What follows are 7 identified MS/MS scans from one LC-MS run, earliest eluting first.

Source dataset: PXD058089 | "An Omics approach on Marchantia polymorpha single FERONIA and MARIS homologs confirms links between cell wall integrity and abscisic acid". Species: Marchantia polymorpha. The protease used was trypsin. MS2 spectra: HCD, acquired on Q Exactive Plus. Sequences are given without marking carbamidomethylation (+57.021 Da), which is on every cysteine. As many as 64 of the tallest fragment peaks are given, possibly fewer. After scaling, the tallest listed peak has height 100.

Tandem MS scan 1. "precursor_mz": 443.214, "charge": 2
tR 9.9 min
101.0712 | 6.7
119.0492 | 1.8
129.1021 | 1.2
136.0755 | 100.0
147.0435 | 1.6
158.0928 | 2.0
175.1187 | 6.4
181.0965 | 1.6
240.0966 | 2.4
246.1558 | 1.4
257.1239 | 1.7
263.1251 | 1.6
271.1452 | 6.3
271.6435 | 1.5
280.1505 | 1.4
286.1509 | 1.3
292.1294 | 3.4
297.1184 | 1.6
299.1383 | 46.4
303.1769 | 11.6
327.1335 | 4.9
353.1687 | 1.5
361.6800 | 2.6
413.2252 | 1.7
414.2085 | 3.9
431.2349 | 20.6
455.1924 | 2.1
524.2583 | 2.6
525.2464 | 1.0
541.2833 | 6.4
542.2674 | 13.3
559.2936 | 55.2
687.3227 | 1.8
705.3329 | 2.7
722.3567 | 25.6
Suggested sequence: YYQQGAR
Match confidence: confident
Modified residues: none | Calculated mass: 884.4141 Da | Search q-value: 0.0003 | Protein: Fructose-bisphosphate aldolase (AXG93_684s1190, A0A176W6T7)
Peak annotations:
- Y immonium, 136.08
- y5, 559.29
- a2, 299.14
- y6, 722.36
- y4, 431.23
- y5-NH3, 542.27
- y3, 303.18
- Q immonium, 101.07
- y1, 175.12
- b2, 327.13
- y4-NH3, 414.21
- int YQ, 292.13
- y6-NH3, 705.33
- y6²⁺, 361.68
- b3, 455.19
- y1-NH3, 158.09
- y4-H2O, 413.23
- int QQ, 257.12
- y6-NH3²⁺, 353.17
- y2, 246.16
- y5²⁺, 280.15
- y3-NH3, 286.15

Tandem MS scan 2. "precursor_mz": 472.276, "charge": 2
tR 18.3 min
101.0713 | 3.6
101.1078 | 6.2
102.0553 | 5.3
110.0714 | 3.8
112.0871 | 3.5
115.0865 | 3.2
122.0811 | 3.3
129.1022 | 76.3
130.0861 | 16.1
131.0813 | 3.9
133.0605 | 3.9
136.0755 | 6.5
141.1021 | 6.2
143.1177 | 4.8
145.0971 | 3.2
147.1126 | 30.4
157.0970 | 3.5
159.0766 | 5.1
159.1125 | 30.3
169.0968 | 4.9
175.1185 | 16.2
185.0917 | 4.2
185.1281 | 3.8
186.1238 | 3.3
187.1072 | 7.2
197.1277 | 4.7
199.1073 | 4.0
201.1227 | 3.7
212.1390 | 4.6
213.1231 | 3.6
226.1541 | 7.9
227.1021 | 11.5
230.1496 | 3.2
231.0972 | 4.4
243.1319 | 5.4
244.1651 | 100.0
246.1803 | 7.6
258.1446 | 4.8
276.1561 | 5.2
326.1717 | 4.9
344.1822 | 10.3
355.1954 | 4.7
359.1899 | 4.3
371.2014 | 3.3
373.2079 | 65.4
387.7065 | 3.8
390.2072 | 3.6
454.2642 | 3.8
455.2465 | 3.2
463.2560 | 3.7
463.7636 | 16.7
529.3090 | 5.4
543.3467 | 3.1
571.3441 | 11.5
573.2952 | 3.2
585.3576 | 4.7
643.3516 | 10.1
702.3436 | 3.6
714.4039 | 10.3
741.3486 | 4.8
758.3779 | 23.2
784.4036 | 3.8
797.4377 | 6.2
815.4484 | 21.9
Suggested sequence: KTELVPEK
Match confidence: confident
Modified residues: none | Calculated mass: 942.5386 Da | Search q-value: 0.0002 | Protein: Uncharacterized protein (AXG93_3524s1170, A0A176WU26)
Peak annotations:
- y1-H2O, 129.10
- y3, 373.21
- y1, 147.11
- y7, 815.45
- precursor-NH3²⁺, 463.76
- y1-NH3, 130.09
- b5, 571.34
- int TEL, 344.18
- y6, 714.40
- a1, 101.11
- b7, 797.44
- E immonium, 102.06
- y2, 276.16
- int VPE, 326.17
- y2-H2O, 258.14
- y5, 585.36
- y3-H2O, 355.20
- b2-H2O, 212.14
- b3, 359.19
- b4-H2O, 454.26
- b2-NH3, 213.12
- b2, 230.15
- b4-NH3, 455.25
- a5, 543.35

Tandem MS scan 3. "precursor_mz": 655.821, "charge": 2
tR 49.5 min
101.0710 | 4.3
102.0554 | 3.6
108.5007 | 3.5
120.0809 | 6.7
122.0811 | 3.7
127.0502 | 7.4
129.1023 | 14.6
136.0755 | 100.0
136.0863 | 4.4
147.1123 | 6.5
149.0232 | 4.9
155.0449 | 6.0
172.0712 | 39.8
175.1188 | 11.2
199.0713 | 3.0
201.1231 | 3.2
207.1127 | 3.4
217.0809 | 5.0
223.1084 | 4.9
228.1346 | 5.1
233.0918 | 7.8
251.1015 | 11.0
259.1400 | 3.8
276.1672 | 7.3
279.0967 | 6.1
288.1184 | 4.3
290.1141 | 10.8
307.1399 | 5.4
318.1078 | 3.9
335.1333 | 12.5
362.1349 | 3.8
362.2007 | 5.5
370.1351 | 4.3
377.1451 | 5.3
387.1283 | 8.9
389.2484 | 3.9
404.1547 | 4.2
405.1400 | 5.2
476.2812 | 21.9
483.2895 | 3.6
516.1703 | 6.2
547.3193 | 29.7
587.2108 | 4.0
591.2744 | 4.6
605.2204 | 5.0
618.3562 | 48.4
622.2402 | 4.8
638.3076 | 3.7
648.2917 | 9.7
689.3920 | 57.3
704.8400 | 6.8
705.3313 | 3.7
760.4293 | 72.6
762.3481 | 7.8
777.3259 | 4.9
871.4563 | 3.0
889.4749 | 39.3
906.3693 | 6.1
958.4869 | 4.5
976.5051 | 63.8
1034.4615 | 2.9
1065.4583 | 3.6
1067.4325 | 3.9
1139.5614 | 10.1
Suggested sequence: GNYSEAAAASLTR
Match confidence: confident
Modified residues: none | Calculated mass: 1309.6262 Da | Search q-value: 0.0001 | Protein: non-specific serine/threonine protein kinase (AXG93_725s1170, A0A176WDV6)
Peak annotations:
- Y immonium, 136.08
- y8, 760.43
- y10, 976.51
- y7, 689.39
- y6, 618.36
- b2, 172.07
- y9, 889.47
- y5, 547.32
- y4, 476.28
- b3, 335.13
- y1, 175.12
- int YS, 251.10
- y11, 1139.56
- int YS-H2O, 233.09
- y2, 276.17
- b2-NH3, 155.04
- a3, 307.14
- b4-NH3, 405.14
- b6-NH3, 605.22
- int SE, 217.08
- int YS-CO, 223.11
- b6, 622.24
- y10-H2O, 958.49
- int SEA, 288.12
- b4-H2O, 404.15
- b3-NH3, 318.11
- y3, 389.25
- y2-NH3, 259.14
- E immonium, 102.06
- int SL, 201.12
- y9-H2O, 871.46
- int SE-H2O, 199.07

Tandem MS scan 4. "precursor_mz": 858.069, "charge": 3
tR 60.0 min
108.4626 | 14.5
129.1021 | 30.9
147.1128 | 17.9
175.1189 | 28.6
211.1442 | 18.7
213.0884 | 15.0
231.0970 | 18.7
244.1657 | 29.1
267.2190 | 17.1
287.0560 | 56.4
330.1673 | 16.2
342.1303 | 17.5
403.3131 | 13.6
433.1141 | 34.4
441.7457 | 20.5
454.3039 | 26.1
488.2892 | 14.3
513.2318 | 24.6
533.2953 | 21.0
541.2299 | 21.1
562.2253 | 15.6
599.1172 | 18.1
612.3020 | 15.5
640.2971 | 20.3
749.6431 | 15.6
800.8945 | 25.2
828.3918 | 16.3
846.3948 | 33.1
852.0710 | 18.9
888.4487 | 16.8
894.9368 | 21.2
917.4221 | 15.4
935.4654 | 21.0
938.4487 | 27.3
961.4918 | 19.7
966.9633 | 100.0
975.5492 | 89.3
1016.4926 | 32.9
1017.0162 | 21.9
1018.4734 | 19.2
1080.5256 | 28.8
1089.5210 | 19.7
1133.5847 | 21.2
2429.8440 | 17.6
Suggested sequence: APDEGAVGSSTPTIAEATASAHQTM[Oxidation]R
Match confidence: fairly confident
Modified residues: oxidation on M25 | Calculated mass: 2571.1871 Da | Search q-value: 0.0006
Peak annotations:
- y19²⁺, 966.96
- y7, 846.39
- y20²⁺, 1016.49
- y22²⁺, 1080.53
- y1, 175.12
- y18²⁺, 938.45
- y15²⁺, 800.89
- a6, 513.23
- y17²⁺, 894.94
- b6, 541.23
- b7, 640.30
- y10, 1089.52
- y9, 1018.47
- precursor-H2O³⁺, 852.07
- int PDE, 342.13
- y7-H2O, 828.39
- a7, 612.30
- y8, 917.42

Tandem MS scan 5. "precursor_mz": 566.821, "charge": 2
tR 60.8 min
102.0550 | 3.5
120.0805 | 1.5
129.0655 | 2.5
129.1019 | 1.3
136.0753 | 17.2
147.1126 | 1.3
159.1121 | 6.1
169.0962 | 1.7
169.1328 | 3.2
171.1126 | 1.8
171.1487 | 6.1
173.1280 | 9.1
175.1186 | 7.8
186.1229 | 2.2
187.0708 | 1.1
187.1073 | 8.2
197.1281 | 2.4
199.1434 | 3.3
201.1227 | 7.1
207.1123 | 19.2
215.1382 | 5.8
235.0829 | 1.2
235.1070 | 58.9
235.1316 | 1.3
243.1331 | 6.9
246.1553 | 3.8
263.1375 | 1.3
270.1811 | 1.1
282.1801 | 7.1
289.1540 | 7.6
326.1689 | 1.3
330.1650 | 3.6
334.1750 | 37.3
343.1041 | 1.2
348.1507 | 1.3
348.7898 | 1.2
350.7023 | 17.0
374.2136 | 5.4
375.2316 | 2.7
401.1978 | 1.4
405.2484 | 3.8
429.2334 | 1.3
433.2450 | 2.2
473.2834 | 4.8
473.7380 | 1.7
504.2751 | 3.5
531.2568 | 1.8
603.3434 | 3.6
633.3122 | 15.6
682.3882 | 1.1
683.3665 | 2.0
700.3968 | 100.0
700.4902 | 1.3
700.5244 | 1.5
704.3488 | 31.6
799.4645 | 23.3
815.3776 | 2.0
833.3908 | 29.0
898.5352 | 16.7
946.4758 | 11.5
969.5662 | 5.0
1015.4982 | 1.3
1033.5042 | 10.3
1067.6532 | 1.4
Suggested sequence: YAVVPVETVR
Match confidence: confident
Modified residues: none | Calculated mass: 1131.6288 Da | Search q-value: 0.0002 | Protein: RCC1-like domain-containing protein (MARPO_0023s0125, A0A2R6XCI8)
Peak annotations:
- y6, 700.40
- b2, 235.11
- b3, 334.18
- y7, 799.46
- a2, 207.11
- Y immonium, 136.08
- y6²⁺, 350.70
- y8, 898.54
- int TV-CO, 173.13
- y1, 175.12
- int TV, 201.12
- int VV-CO, 171.15
- y9, 969.57
- a4, 405.25
- int VET, 330.17
- y5, 603.34
- E immonium, 102.06
- y4, 504.28
- int VV, 199.14
- int VP-CO, 169.13
- y3, 375.23
- int VP, 197.13
- b4, 433.25
- y6-NH3, 683.37
- int AV, 171.11
- int PVE, 326.17
- int AVV, 270.18
- y6-H2O, 682.39
Probable co-eluting peptide: VSLEACVQAR [z=2] - b2 187.11, y2 246.16, y3 374.21, b4 429.23, y4 473.28, y5 633.31, y6 704.35, y7 833.39, y8 946.48, y9 1033.50

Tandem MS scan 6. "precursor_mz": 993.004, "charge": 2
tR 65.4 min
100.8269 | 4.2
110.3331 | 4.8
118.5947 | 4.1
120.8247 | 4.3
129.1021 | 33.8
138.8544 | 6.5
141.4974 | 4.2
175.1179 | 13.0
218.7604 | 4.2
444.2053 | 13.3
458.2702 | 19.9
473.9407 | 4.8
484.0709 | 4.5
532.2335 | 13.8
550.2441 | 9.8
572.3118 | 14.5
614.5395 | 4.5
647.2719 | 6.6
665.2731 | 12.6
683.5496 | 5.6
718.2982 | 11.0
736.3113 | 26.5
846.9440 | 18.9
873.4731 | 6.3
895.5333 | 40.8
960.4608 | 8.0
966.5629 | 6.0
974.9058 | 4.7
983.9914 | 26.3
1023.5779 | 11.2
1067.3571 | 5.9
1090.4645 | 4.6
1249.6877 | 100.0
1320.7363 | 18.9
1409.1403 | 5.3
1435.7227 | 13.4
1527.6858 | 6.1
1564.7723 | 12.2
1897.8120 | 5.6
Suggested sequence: EYKEDAPEGAPLLNPSVR
Match confidence: confident
Modified residues: none | Calculated mass: 1983.9902 Da | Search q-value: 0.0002 | Protein: OTU domain-containing protein (AXG93_2318s1250, A0A176VN84)
Peak annotations:
- y12, 1249.69
- y8, 895.53
- b6, 736.31
- precursor-H2O²⁺, 983.99
- y4, 458.27
- y16²⁺, 846.94
- y13, 1320.74
- y5, 572.31
- b4-H2O, 532.23
- int KEDA, 444.21
- y1, 175.12
- b5, 665.27
- y15, 1564.77
- y10, 1023.58
- b6-H2O, 718.30
- b4, 550.24
- b5-H2O, 647.27
- y9, 966.56
- b10, 1090.46

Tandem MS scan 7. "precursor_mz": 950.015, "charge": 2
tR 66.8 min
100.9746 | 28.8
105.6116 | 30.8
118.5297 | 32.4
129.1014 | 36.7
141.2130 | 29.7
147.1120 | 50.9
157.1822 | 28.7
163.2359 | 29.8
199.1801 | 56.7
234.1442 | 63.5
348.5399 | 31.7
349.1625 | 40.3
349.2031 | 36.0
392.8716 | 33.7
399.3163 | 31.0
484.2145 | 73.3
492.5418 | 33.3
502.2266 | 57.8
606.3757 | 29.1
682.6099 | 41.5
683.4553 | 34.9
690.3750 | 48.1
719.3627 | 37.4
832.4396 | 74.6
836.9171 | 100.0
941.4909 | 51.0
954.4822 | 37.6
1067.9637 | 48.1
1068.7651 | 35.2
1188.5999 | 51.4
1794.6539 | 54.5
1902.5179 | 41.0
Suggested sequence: LINQNKDQILADVAESK
Match confidence: fairly confident
Modified residues: none | Calculated mass: 1898.0109 Da | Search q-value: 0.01
Peak annotations:
- y15²⁺, 836.92
- y8, 832.44
- y2, 234.14
- a2, 199.18
- y11, 1188.60
- precursor-NH3²⁺, 941.49
- y1, 147.11
- b8, 954.48
- y7, 719.36
- y1-H2O, 129.10